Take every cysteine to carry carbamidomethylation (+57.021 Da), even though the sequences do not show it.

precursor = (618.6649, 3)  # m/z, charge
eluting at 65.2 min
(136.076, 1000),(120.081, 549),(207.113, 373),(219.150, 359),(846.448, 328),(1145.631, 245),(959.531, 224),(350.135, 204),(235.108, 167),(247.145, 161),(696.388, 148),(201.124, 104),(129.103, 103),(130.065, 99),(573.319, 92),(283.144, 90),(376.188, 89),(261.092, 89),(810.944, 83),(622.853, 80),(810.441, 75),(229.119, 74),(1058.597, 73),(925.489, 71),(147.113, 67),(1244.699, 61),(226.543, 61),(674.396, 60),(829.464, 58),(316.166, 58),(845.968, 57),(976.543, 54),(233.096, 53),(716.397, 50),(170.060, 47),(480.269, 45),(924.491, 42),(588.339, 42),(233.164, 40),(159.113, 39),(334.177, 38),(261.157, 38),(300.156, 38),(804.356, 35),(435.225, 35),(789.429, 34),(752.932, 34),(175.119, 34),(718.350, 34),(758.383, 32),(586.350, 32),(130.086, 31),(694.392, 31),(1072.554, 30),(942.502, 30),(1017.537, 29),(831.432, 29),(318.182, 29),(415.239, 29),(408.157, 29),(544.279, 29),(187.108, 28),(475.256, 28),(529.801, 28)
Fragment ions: 147.113 y1; 674.396 y5; 789.429 y6; 846.448 y7; 959.531 y8; 480.269 y8++; 1058.597 y9; 529.801 y9++; 1145.631 y10; 573.319 y10++; 1244.699 y11; 622.853 y11++; 696.388 y12++; 752.932 y13++; 810.441 y14++; 845.968 y15++; 235.108 b2; 350.135 b3; 129.103 y1-H2O; 130.086 y1-NH3; 942.502 y8-NH3; 207.113 a2; 159.113 int VS-CO; 187.108 int VS; 201.124 int DI-CO; 219.150 int FV-CO; 229.119 int DI; 247.145 int FV; 300.156 int ADI; 316.166 int FVS-H2O; 334.177 int FVS; 376.188 int DIF; 475.256 int DIFV; 120.081 F immonium; 136.076 Y immonium; 810.944 y14++ M+1
Best hit: YADIFVSVLGDENKRK - 99%
Mods: none
Precursor mass error: +2.5 ppm
Matched intensity: 80%
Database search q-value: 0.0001
Observed mass: 1852.973 Da
Order not shown by the fragments: E12-R15

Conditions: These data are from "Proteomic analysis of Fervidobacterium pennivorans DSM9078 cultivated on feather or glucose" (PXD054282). Origin (species): Fervidobacterium pennivorans DSM 9078. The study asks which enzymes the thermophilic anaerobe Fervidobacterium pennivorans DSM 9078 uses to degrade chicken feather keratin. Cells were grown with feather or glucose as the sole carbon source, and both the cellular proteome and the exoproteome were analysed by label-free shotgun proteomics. The sample: strain: DSM 9078; genome: CP003260. The digesting enzyme was trypsin. Tandem mass spectra were obtained on Orbitrap Exploris 480.